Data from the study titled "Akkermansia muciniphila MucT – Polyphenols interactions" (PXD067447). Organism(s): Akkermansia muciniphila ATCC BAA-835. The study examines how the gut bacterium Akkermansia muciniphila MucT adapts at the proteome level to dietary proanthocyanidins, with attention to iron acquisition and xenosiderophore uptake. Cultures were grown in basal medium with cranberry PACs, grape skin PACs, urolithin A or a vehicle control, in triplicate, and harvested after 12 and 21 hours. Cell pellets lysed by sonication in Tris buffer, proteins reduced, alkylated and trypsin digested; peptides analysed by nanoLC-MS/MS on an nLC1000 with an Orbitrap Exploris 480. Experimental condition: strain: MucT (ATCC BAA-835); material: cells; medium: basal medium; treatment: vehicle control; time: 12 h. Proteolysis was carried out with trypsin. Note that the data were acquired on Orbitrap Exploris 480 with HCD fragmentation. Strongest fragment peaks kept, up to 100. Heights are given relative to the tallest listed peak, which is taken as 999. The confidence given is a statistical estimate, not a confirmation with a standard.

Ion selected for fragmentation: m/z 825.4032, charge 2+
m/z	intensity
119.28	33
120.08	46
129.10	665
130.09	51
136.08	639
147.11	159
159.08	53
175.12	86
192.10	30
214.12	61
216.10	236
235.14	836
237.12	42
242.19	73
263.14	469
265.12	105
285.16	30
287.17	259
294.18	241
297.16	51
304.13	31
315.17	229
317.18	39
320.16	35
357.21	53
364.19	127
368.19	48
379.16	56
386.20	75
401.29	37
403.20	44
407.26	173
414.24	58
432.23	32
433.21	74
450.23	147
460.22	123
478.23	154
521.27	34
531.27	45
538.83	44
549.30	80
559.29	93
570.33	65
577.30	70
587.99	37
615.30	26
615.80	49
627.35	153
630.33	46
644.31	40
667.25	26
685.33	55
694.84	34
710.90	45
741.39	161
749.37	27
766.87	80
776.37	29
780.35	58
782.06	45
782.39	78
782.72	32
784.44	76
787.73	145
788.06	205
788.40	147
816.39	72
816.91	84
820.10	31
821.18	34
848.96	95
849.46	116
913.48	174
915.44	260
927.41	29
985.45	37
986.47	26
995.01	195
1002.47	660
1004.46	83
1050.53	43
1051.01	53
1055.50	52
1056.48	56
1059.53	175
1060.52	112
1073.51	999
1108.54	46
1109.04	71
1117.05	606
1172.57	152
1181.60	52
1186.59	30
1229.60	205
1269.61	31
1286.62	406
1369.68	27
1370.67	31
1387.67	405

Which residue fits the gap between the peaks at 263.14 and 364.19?
Subtraction gives 101.05, which matches the residue mass of threonine (T) (101.05).

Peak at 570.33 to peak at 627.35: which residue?
The residue mass of glycine (G) is 57.02, which matches the gap of 57.02.

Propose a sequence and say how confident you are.
- VYTGGVASC(+71.04)NGYLFK	very likely, 90%

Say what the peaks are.
147.11 → y1 +K
294.18 → y2 +F
407.26 → y3 +L
570.33 → y4 +Y
627.35 → y5 +G
741.39 → y6 +N
915.44 → y7 +C(+71.04)
1002.47 → y8 +S
1073.51 → y9 +A
1172.57 → y10 +V
1229.60 → y11 +G
615.30 → y11^2
1286.62 → y12 +G
1387.67 → y13 +T
263.14 → b2 +VY
364.19 → b3 +T
478.23 → b5 +GG
577.30 → b6 +V
129.10 → y1-H2O
130.09 → y1-NH3
985.45 → y8-NH3
1055.50 → y9-H2O
1056.48 → y9-NH3
685.33 → y13-H2O^2
766.87 → y14-H2O^2
403.20 → b4-H2O
460.22 → b5-H2O
559.29 → b6-H2O
630.33 → b7-H2O
235.14 → a2
450.23 → a5
549.30 → a6
816.39 → precursor-H2O^2
159.08 → int. TG
214.12 → int. GGV
216.10 → int. TGG
237.12 → int. YT-CO
265.12 → int. YT
285.16 → int. GGVA
315.17 → int. TGGV
379.16 → int. YTGG
120.08 → imm(F)
136.08 → imm(Y)